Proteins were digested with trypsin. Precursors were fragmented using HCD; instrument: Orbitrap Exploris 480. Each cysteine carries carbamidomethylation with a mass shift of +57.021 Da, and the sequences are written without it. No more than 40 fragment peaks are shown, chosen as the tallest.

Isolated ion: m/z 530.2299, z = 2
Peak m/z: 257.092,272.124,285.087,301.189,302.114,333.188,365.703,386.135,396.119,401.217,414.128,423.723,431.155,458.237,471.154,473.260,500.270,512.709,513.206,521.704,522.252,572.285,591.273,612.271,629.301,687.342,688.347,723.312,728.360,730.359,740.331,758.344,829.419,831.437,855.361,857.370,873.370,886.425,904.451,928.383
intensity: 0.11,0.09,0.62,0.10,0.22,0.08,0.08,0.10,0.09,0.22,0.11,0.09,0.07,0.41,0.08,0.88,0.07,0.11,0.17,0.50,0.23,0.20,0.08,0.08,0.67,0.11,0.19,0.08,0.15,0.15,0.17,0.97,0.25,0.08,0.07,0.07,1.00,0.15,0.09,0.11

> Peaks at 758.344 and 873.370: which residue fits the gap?
Between the peaks lies a gap of 115.026, matching aspartate (D), for which the residue mass is 115.027.

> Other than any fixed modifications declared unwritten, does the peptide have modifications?
None to report.

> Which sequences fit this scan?
WDEGNGPER (confidence 0.99)

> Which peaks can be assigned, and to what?
401.217 [y3], 458.237 [y4], 572.285 [y5], 629.301 [y6], 758.344 [y7], 873.370 [y8], 302.114 [b2], 431.155 [b3], 612.271 [y6-NH3], 740.331 [y7-H2O], 855.361 [y8-H2O]

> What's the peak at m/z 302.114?
Ion b2 is the peak at m/z 302.114: the first 2 residues (WD), charge 1+.

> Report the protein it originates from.
Rhs element Vgr family protein (MXAN_4800, Q1D312), residues 89 to 97.